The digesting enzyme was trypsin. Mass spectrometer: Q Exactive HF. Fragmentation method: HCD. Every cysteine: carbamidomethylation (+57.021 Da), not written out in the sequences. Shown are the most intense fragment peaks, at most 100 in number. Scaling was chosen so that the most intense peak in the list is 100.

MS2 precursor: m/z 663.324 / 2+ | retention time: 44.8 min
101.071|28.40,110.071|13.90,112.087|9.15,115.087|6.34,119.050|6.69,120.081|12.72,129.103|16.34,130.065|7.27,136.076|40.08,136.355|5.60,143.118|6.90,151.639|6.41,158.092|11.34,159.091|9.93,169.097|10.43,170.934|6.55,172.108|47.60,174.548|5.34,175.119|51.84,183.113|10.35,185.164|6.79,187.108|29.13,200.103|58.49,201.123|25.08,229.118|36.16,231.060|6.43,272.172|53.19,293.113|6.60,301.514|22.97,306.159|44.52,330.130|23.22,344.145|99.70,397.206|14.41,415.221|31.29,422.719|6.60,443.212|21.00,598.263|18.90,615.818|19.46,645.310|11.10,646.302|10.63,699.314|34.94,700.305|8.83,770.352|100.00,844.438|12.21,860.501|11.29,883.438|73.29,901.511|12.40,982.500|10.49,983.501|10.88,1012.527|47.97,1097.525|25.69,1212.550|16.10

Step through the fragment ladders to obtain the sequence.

Taking the precursor at m/z 663.324 with its charge of 2+, we get a neutral mass of 1324.633 Da.

Series: y; read from: C-terminus; start: water plus a proton (19.018):
y1 175.119: +156.101 = R
y2 306.159: +131.040 = M
y4 598.263: +292.104 = a mass that would fit E + Y
y5 699.314: +101.051 = T
y6 770.352: +71.038 = A
y7 883.438: +113.086 = L/I
y8 982.500: +99.062 = V
y9 1097.525: +115.025 = D
y10 1212.550: +115.025 = D
Final y -> MH+: 113.09 = L/I

b series, reading in from the N-terminus, initial value a proton (1.007):
b2 229.118: +228.111 = a mass that would fit D + L/I, or E + V, or M + P
b3 344.145: +115.027 = D
b4 443.212: +99.067 = V

These steps get as far as LDDVLAT<gap 292.104>MR, leaving the gaps open. Any L could be I.

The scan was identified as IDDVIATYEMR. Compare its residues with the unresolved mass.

The gap of 292.104 is YE, calculated 292.106.
Calculated mass 1324.633 Da; observed 1324.633 Da.

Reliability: very strong, 99%
Assignments:
y6: 770.352
b3: 344.145
y7: 883.438
y1: 175.119
y2: 306.159
Y immonium: 136.076
b2: 229.118
y5: 699.314
a4: 415.221
y9: 1097.525
a2: 201.123
int DDV: 330.130
b4: 443.212
y4: 598.263
y10: 1212.550
y1-NH3: 158.092
y8 M+1: 983.501
y8: 982.500
R-NH3 immonium: 112.087
int YE: 293.113
int DD: 231.060